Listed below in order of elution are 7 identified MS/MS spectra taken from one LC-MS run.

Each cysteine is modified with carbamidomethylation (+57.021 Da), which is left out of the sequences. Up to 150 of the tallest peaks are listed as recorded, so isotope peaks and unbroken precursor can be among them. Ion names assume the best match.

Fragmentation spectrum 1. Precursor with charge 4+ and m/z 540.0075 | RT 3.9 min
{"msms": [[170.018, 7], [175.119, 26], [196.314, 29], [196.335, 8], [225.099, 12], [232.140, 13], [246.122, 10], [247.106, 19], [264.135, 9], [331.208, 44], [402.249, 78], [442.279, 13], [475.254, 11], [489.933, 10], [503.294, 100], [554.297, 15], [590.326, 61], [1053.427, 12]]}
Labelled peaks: y1+ 175.12 | int SH 225.10 | y2+ 232.14 | a2+ 264.14 | y3+ 331.21 | y4+ 402.25 | y5+ 503.29 | y6+ 590.33
Best hit: QYTLSHSHSHSSNTSTAVGR
Confidence: 0.90
Elemental formula: C88H137N31O33 | Calculated mass: 2155.9995 Da | Intensity explained: 72% | Protein: Aquaporin (SMACR_08513, A0A8S8ZNA3) | Residues: 94-113 | Precursor neutral mass: 2156.001 Da | Order not shown by the fragments: Q1-T14

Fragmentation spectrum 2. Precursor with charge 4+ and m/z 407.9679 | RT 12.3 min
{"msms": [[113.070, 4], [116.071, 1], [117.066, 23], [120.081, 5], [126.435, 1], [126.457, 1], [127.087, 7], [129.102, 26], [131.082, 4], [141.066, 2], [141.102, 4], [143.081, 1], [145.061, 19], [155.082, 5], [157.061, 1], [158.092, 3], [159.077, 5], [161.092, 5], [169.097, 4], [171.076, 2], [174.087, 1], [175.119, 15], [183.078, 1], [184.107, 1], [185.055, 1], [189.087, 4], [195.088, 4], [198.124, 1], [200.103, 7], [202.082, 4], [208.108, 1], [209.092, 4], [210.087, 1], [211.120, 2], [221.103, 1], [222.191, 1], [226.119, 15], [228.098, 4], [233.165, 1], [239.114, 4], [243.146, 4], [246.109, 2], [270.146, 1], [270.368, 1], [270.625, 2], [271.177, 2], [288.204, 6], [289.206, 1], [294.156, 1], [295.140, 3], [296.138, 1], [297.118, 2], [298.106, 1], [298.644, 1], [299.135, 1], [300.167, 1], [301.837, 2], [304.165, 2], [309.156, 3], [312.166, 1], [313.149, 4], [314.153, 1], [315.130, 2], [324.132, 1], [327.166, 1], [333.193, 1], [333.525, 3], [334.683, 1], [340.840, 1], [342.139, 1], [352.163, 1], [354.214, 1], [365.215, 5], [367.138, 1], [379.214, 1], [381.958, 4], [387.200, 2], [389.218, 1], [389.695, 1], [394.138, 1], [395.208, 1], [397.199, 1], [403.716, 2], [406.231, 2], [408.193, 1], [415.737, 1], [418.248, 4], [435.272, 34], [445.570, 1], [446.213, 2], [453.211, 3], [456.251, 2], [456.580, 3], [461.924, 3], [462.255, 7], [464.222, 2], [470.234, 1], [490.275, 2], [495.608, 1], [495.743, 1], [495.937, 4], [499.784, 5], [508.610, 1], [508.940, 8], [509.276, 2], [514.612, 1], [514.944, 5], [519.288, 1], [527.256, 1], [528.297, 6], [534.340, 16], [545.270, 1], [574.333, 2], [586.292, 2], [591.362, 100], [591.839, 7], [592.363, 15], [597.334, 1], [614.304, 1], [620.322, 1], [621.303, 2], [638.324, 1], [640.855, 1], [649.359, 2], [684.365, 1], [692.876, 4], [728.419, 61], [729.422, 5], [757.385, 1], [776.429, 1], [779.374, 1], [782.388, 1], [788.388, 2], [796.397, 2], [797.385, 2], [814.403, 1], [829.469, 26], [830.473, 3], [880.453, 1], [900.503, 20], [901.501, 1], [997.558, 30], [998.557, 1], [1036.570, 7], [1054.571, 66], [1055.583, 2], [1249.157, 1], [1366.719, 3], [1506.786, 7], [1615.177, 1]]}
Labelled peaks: a2+ 117.07 | imm(F) 120.08 | int GP-CO 127.09 | int GT-CO 131.08 | int GT-H2O 141.07 | int PA-CO 141.10 | b2+ 145.06 | int GP 155.08 | y1-NH3+ 158.09 | int GT 159.08 | int TS-CO 161.09 | int PA 169.10 | int TS-H2O 171.08 | int SN-CO 174.09 | y1+ 175.12 | int TS 189.09 | int HG 195.09 | int SN 202.08 | int TH-CO 211.12 | int TH-H2O 221.10 | int GPA 226.12 | b3-H2O+ 228.10 | int TH 239.11 | int NK 243.15 | b3+ 246.11 | int PAT 270.15 | y2-NH3+ 271.18 | y2+ 288.20 | y2+ isotope 289.21 | int HGV 294.16 | int NKG 300.17 | int GVF 304.17 | b4-H2O+ 315.13 | int GPAT 327.17 | y9+++ 333.19 | int KGPA 354.21 | int SNKG 387.20 | prec-NH3++++ 403.72 | y7-H2O++ 406.23 | y3-NH3+ 418.25 | y3+ 435.27 | y13+++ 461.92 | int PATHG 464.22 | y9-H2O++ 490.28 | y14+++ 495.61 | y15+++ 514.61 | y4+ 534.34 | y5-NH3+ 574.33 | y5+ 591.36 | y11++ 591.84 | y5+ isotope 592.36 | y6+ 728.42 | y6+ isotope 729.42 | b9-H2O+ 782.39 | y7+ 829.47 | y7+ isotope 830.47 | y8+ 900.50 | y8+ isotope 901.50 | y9+ 997.56 | y9+ isotope 998.56 | y10-H2O+ 1036.57 | y10+ 1054.57 | y10+ isotope 1055.58 | y13-NH3+ 1366.72
Best hit: SGTSNKGPATHGVFLR
Confidence: 0.99
Elemental formula: C70H113N23O22 | Calculated mass: 1627.8431 Da | Intensity explained: 75% | Protein: alpha-glucosidase (SMACR_08660, A0A8S8ZKC9) | Residues: 201-216 | Precursor neutral mass: 1627.842 Da | Order not shown by the fragments: S4-N5

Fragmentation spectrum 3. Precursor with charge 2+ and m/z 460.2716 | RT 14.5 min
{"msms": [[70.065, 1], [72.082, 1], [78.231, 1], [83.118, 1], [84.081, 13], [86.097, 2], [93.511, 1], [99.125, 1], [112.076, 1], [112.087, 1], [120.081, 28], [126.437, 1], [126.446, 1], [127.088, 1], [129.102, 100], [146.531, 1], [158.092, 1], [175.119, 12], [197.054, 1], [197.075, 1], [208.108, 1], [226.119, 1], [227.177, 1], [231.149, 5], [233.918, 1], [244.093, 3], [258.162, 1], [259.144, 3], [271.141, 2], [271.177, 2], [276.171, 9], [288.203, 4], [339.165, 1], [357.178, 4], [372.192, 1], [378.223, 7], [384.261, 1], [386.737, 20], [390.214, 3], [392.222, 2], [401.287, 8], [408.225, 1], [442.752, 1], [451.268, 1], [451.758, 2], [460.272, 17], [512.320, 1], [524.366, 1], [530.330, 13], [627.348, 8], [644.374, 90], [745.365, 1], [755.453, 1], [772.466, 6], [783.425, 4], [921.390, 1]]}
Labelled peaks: imm(K-NH3) 84.08 | imm(L/I) 86.10 | imm(R-NH3) 112.09 | imm(F) 120.08 | y1-NH3+ 158.09 | y1+ 175.12 | int LI 227.18 | int NE 244.09 | b2-H2O+ 258.16 | b2-NH3+ 259.14 | y2-NH3+ 271.18 | b2+ 276.17 | y2+ 288.20 | int NEL-H2O 339.17 | int NEL 357.18 | y6-NH3++ 378.22 | y3-NH3+ 384.26 | y6++ 386.74 | b3+ 390.21 | y3+ 401.29 | prec-H2O++ 451.27 | prec-NH3++ 451.76 | prec++ 460.27 | y4-H2O+ 512.32 | y4+ 530.33 | y5-NH3+ 627.35 | y5+ 644.37 | y6+ 772.47
Best hit: FKNELIR
Confidence: 0.99
Elemental formula: C42H70N12O11 | Calculated mass: 918.5287 Da | Intensity explained: 67% | Protein: Eukaryotic translation initiation factor 2 subunit gamma (SMACR_00630, A0A8S8ZV65) | Residues: 111-117 | Precursor neutral mass: 918.529 Da | Order not shown by the fragments: none

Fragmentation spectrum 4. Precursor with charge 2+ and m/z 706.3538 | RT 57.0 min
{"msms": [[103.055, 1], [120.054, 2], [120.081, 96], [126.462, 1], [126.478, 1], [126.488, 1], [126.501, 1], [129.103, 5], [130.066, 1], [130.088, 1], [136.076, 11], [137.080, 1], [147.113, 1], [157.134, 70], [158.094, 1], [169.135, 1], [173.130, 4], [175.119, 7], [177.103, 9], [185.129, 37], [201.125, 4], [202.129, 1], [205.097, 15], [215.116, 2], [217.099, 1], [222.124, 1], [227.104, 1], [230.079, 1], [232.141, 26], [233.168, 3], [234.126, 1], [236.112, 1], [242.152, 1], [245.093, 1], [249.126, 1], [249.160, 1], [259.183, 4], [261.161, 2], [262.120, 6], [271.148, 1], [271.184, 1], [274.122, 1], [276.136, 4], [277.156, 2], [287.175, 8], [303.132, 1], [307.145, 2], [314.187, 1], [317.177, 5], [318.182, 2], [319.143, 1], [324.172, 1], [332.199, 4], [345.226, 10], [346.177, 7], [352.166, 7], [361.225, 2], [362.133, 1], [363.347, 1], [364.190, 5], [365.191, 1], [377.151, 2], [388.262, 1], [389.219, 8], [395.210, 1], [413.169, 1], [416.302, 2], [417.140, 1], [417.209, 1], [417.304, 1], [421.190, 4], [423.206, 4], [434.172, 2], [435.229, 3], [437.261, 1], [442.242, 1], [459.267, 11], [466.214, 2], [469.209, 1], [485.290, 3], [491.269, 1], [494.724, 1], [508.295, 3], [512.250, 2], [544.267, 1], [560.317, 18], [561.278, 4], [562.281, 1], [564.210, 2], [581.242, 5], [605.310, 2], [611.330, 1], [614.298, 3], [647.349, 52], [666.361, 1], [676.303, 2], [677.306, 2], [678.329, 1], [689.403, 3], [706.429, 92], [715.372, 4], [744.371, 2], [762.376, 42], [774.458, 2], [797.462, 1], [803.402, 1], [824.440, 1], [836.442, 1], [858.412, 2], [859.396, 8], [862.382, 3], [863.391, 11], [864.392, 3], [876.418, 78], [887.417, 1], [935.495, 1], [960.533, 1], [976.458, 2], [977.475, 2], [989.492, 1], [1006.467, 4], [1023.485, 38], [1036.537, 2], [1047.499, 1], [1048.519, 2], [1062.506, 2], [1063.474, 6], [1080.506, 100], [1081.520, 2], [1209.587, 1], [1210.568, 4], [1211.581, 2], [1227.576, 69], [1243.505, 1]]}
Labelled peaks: imm(F) 120.08 | a2+ 157.13 | y1-NH3+ 158.09 | y1+ 175.12 | int FG-CO 177.10 | b2+ 185.13 | int FG 205.10 | y2-NH3+ 215.12 | int ND 230.08 | y2+ 232.14 | int FN-CO 234.13 | int IF 261.16 | int FN 262.12 | int STN 303.13 | b3-H2O+ 314.19 | int IFG 318.18 | int GFN 319.14 | b3+ 332.20 | y3+ 345.23 | int FGF 352.17 | a4+ 361.23 | b4+ 389.22 | y4-NH3+ 442.24 | y4+ 459.27 | y9++ 512.25 | y5+ 560.32 | y11++ 614.30 | y6+ 647.35 | y7-H2O+ 744.37 | y7+ 762.38 | y8-H2O+ 858.41 | y8-NH3+ 859.40 | y8+ 876.42 | y9-NH3+ 1006.47 | y9+ 1023.49 | y10-H2O+ 1062.51 | y10-NH3+ 1063.47 | y10+ 1080.51 | y11+ 1227.58
Best hit: AIFGFNDSTNIGR
Confidence: 0.99
Elemental formula: C62H94N18O20 | Calculated mass: 1410.6892 Da | Intensity explained: 72% | Protein: Tryptophan--tRNA ligase, cytoplasmic (SMACR_06611, A0A8S8ZID7) | Residues: 213-225 | Precursor neutral mass: 1410.693 Da | Order not shown by the fragments: A1-I2

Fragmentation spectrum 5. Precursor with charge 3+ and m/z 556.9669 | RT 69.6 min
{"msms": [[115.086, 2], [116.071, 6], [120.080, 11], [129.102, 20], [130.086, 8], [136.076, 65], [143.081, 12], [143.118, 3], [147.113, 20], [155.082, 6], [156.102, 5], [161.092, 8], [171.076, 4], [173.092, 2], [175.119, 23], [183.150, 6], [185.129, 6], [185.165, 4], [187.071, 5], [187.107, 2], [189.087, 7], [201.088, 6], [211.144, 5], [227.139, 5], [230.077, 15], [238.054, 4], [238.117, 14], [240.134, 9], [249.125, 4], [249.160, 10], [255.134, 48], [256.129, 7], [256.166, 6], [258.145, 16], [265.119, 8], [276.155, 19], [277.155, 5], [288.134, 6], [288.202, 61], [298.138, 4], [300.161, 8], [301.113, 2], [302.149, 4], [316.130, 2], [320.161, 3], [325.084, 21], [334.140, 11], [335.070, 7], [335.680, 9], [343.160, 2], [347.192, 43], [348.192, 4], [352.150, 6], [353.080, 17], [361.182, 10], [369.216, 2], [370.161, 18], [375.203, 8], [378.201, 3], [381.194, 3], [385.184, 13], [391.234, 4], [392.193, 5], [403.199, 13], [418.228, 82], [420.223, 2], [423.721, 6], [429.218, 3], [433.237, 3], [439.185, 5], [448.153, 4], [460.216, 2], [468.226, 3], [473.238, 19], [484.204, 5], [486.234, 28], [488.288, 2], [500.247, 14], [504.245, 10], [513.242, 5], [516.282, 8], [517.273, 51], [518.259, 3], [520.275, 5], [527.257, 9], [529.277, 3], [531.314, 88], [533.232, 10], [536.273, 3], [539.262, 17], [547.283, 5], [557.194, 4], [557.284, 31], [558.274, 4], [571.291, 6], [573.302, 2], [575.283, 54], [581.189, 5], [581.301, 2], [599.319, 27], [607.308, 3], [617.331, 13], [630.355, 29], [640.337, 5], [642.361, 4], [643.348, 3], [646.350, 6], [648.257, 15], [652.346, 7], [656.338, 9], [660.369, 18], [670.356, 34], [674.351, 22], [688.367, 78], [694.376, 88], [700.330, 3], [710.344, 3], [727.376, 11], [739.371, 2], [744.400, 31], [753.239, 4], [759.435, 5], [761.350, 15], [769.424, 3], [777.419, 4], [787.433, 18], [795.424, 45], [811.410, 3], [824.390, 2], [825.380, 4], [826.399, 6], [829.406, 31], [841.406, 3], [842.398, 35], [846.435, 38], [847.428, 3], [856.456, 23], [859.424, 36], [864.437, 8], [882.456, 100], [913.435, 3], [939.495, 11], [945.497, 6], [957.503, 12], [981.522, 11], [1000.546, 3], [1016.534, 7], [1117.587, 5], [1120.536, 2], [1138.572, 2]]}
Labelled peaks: int AA-CO 115.09 | imm(F) 120.08 | y1-H2O+ 129.10 | y1-NH3+ 130.09 | imm(Y) 136.08 | int AA 143.08 | y1+ 147.11 | int PG 155.08 | int ST-CO 161.09 | int ST-H2O 171.08 | int TA 173.09 | a2+ 183.15 | int LA 185.13 | int VS 187.11 | int ST 189.09 | int AE 201.09 | b2+ 211.14 | int PGT-H2O 238.12 | int TF 249.13 | int YL-CO 249.16 | int PGT 256.13 | int LAA 256.17 | y2-H2O+ 258.15 | int TY 265.12 | y2+ 276.16 | int YL 277.16 | int FTA-H2O 302.15 | int FTA 320.16 | int STY-H2O 334.14 | y3+ 347.19 | int YLA 348.19 | int STY 352.15 | b4+ 369.22 | int TYL 378.20 | int PGTF 403.20 | y4+ 418.23 | a5+ 488.29 | int PGTFT 504.25 | b5+ 516.28 | y5+ 531.31 | int PGTFTA 575.28 | b6-H2O+ 599.32 | b6+ 617.33 | a7+ 660.37 | b7-H2O+ 670.36 | b7+ 688.37 | y6+ 694.38 | a8+ 759.44 | b8-H2O+ 769.42 | y7-H2O+ 777.42 | b8+ 787.43 | y7+ 795.42 | b9-H2O+ 856.46 | y8-H2O+ 864.44 | y8+ 882.46 | b10-H2O+ 957.50 | y9+ 981.52 | b11+ 1138.57
Best hit: IPGTFTAVSTYLAAEK
Confidence: 0.99
Elemental formula: C77H121N17O24 | Calculated mass: 1667.8770 Da | Intensity explained: 53% | Protein: Glucose-methanol-choline oxidoreductase N-terminal domain-containing protein (SMACR_05626, A0A8S8ZNN4) | Residues: 627-642 | Precursor neutral mass: 1667.879 Da | Order not shown by the fragments: I1-P2, G3-T4

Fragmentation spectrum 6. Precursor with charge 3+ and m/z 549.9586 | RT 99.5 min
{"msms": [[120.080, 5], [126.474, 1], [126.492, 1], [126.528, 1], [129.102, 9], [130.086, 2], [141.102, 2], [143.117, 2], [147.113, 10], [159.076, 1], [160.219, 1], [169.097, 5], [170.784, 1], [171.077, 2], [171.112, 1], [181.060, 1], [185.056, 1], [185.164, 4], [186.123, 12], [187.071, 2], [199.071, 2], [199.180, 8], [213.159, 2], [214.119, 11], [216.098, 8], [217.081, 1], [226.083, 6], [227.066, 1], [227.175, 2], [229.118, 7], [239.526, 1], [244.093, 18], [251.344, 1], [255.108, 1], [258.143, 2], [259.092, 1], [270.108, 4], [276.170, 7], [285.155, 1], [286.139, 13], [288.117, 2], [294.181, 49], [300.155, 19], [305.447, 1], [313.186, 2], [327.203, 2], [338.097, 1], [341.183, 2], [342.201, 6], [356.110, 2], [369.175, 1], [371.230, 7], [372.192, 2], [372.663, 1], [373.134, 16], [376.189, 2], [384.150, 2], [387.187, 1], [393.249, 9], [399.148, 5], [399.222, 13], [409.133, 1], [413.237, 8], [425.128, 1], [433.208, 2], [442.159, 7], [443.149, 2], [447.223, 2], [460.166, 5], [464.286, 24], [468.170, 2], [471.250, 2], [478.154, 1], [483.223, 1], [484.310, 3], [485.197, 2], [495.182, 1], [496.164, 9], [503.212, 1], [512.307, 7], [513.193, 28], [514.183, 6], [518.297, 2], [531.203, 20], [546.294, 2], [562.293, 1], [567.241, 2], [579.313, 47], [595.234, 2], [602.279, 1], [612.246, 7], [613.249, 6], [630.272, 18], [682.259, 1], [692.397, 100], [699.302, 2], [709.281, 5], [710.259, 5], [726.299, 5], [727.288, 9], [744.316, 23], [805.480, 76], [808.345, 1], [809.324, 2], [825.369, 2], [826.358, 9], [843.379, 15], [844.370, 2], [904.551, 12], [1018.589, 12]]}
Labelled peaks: imm(F) 120.08 | y1-H2O+ 129.10 | y1-NH3+ 130.09 | int AV-CO 143.12 | y1+ 147.11 | int SA 159.08 | int AV 171.11 | int VL-CO 185.16 | int VN-CO 186.12 | int DA 187.07 | int ES-H2O 199.07 | int LL-CO 199.18 | int VL 213.16 | int VN 214.12 | a2+ 216.10 | int ES 217.08 | b2-H2O+ 226.08 | b2-NH3+ 227.07 | int LL 227.18 | int LD 229.12 | b2+ 244.09 | int SAV 258.14 | int EE 259.09 | int ESA-H2O 270.11 | y2-H2O+ 276.17 | int AVN 285.16 | int DAV 286.14 | int ESA 288.12 | y2+ 294.18 | int LDA 300.16 | int VNV 313.19 | int NVL 327.20 | int LLD 342.20 | b3-NH3+ 356.11 | b3+ 373.13 | int ESAV 387.19 | y3+ 393.25 | int LDAV 399.22 | int LLDA 413.24 | int DAVF 433.21 | b4-H2O+ 442.16 | b4+ 460.17 | y4+ 464.29 | a5+ 503.21 | b5-H2O+ 513.19 | b5+ 531.20 | y5+ 579.31 | a6+ 602.28 | b6+ 630.27 | y6+ 692.40 | b7-H2O+ 726.30 | b7-NH3+ 727.29 | b7+ 744.32 | y7+ 805.48 | b8-H2O+ 825.37 | b8-NH3+ 826.36 | b8+ 843.38 | y8+ 904.55 | y9+ 1018.59
Best hit: NEESAVNVLLDAVFK
Confidence: 0.99
Elemental formula: C73H118N18O25 | Calculated mass: 1646.8516 Da | Intensity explained: 85% | Protein: RmlD-like substrate binding domain-containing protein (SMACR_03246, A0A8S8ZUG2) | Residues: 265-279 | Precursor neutral mass: 1646.854 Da | Order not shown by the fragments: N1-E2

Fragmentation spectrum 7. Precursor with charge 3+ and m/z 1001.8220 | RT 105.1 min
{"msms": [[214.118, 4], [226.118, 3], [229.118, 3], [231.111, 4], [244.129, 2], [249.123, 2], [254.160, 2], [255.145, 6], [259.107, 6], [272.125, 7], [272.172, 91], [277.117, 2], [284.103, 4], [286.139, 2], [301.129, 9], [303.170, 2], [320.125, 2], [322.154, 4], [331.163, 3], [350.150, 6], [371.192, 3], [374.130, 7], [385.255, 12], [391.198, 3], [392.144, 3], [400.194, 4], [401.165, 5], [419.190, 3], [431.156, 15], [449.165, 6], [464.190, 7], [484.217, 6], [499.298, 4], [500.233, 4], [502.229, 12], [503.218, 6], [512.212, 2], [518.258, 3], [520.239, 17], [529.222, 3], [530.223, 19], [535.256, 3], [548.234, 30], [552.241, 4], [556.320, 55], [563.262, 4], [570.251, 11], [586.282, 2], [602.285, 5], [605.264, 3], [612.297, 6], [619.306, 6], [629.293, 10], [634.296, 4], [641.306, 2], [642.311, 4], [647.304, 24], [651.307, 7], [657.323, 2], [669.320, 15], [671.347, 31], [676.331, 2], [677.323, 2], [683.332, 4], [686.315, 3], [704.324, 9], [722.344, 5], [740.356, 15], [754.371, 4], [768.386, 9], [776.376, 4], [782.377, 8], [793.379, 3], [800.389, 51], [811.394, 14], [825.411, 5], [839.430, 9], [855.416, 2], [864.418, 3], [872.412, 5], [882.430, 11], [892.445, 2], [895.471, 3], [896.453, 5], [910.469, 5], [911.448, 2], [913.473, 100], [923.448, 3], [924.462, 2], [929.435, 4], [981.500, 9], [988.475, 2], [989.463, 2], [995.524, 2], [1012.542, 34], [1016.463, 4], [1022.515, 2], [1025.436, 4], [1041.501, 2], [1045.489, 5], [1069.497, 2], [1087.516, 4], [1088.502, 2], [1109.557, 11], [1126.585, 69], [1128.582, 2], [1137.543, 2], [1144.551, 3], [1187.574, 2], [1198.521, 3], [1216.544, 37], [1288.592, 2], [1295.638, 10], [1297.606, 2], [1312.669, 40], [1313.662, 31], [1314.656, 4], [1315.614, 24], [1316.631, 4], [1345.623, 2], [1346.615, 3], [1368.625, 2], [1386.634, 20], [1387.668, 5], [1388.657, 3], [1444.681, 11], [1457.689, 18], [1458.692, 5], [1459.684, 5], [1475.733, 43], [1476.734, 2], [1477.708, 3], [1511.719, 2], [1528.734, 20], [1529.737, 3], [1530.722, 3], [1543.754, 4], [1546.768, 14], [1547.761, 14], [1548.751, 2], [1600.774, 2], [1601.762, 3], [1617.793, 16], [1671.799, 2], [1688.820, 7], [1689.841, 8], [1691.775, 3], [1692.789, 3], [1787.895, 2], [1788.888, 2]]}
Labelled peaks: int NV 214.12 | int GPA 226.12 | int EV 229.12 | a2+ 249.12 | y2-H2O+ 254.16 | y2-NH3+ 255.15 | b2-H2O+ 259.11 | int DGV 272.13 | y2+ 272.17 | b2+ 277.12 | int WN 301.13 | int FDG 320.13 | int YW-CO 322.15 | int YW 350.15 | int DGVV 371.19 | b3-H2O+ 374.13 | y3+ 385.26 | b3+ 392.14 | int WNV 400.19 | int FDGV 419.19 | b4-H2O+ 431.16 | b4+ 449.17 | int YWN 464.19 | y4+ 499.30 | a5+ 520.24 | b5-H2O+ 530.22 | b5+ 548.23 | y5+ 556.32 | int YWNV 563.26 | a6+ 619.31 | b6-H2O+ 629.29 | b6+ 647.30 | y6+ 671.35 | a7+ 676.33 | b7-H2O+ 686.32 | b7+ 704.32 | y7-H2O+ 782.38 | y7+ 800.39 | b9+ 872.41 | y8-H2O+ 895.47 | y8-NH3+ 896.45 | y8+ 913.47 | b10+ 929.44 | a11+ 988.48 | y9-NH3+ 995.52 | y9+ 1012.54 | b11+ 1016.46 | b12-H2O+ 1069.50 | y10-NH3+ 1109.56 | y10+ 1126.59 | b13+ 1216.54 | y11-NH3+ 1295.64 | b14-H2O+ 1297.61 | y11+ 1312.67 | y11+ isotope 1313.66 | y11+ 2nd isotope 1314.66 | b14+ 1315.61 | b16+ 1457.69 | b16+ isotope 1458.69 | b16+ 2nd isotope 1459.68 | y12+ 1475.73 | y12+ isotope 1476.73 | b17+ 1528.73 | b17+ isotope 1529.74 | y13+ 1546.77 | y13+ isotope 1547.76 | y13+ 2nd isotope 1548.75 | y14-NH3+ 1600.77 | y14+ 1617.79 | y15-NH3+ 1671.80 | y15+ 1688.82 | b18+ 1691.78 | b18+ isotope 1692.79 | y16+ 1787.90 | y16+ isotope 1788.89
Best hit: EFDGVVGPAGSAEVAAAYWNVLEDGNIPR
Confidence: 0.99
Elemental formula: C134H199N35O44 | Calculated mass: 3002.4410 Da | Intensity explained: 75% | Protein: Spermatogenesis-associated protein 20-like TRX domain-containing protein (SMACR_06007, A0A8S8ZDQ0) | Residues: 498-526 | Precursor neutral mass: 3002.444 Da | Order not shown by the fragments: E1-F2, P8-A9, A12-E13, P28-R29

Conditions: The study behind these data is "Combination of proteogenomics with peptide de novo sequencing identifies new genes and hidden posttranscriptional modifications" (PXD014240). Taxon: Sordaria macrospora. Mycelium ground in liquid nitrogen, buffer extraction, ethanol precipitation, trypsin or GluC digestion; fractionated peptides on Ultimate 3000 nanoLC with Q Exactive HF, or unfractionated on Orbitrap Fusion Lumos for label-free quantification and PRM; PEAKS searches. Recorded for this sample: strain: R19027 (wild type); genotype: wild type; genome: PRJNA391581; material: mycelium; time: 7 days; medium: BMM liquid medium; method: trypsin digestion, pH 8. The peptides come from proteins digested with trypsin.